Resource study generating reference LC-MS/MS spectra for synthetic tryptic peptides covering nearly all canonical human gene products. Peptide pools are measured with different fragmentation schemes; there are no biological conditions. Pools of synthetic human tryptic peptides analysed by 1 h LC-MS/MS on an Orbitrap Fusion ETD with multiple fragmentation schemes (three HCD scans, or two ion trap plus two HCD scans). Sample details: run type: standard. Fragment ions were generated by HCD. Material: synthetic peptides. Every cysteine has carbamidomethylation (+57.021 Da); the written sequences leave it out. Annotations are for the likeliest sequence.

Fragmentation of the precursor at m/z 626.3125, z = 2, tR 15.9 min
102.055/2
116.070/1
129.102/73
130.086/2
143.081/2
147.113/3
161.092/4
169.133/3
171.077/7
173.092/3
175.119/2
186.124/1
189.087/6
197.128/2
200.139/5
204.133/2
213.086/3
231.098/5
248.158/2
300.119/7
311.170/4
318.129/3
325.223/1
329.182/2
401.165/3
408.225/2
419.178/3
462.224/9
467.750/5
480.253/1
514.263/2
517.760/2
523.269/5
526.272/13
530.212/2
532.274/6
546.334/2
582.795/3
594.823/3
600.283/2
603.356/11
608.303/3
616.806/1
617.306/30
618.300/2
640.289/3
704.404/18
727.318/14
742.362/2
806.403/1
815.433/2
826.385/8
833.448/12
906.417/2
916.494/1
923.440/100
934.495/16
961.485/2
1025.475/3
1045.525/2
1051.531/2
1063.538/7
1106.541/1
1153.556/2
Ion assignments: 147.113 [y1], 204.133 [y2], 546.334 [y5], 603.356 [y6], 704.404 [y7], 833.448 [y8], 934.495 [y9], 467.750 [y9(2+)], 1063.538 [y10], 532.274 [y10(2+)], 582.795 [y11(2+)], 189.087 [b2], 318.129 [b3], 419.178 [b4], 129.102 [y1-H2O], 130.086 [y1-NH3], 186.124 [y2-H2O], 815.433 [y8-H2O], 408.225 [y8-H2O(2+)], 1045.525 [y10-H2O], 523.269 [y10-H2O(2+)], 171.077 [b2-H2O], 300.119 [b3-H2O], 401.165 [b4-H2O], 530.212 [b5-H2O], 161.092 [a2], 617.306 [p-H2O(2+)], 102.055 [imm. E]
Peptide: STETETGSRVGK
Chance of being right: 0.99
Chemical formula: C49H86N16O22
Monoisotopic mass: 1250.6103 Da
Mass error: +0.2 ppm
Matched intensity: 53%
Backbone bonds with an ion: 9 of 11